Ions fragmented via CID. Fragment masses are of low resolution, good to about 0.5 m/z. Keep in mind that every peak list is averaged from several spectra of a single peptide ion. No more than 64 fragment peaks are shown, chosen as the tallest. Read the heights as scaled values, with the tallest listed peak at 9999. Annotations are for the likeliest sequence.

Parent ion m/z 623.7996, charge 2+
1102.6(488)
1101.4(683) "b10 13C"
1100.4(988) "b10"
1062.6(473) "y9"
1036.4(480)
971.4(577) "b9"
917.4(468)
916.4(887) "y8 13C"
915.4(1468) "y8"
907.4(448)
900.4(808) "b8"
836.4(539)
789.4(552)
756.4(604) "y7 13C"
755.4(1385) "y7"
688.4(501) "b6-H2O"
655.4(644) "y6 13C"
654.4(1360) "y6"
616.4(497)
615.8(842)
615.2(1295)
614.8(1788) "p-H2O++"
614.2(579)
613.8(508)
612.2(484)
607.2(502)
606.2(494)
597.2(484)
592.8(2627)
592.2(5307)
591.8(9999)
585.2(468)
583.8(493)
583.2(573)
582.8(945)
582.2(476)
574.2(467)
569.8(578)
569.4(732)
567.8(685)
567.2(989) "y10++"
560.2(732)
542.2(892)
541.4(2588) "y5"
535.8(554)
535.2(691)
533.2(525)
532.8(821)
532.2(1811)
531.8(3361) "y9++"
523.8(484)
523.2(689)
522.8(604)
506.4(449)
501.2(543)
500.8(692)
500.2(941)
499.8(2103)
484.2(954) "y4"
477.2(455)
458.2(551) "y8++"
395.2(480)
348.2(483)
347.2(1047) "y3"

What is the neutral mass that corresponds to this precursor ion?
1245.585 Da, calculated as (m/z − 1.00728) × 2.

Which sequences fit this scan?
{"LAM[Oxidation]C[Carbamidomethyl]TIGHAEK": 0.99}

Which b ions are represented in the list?
b8, b9 and b10.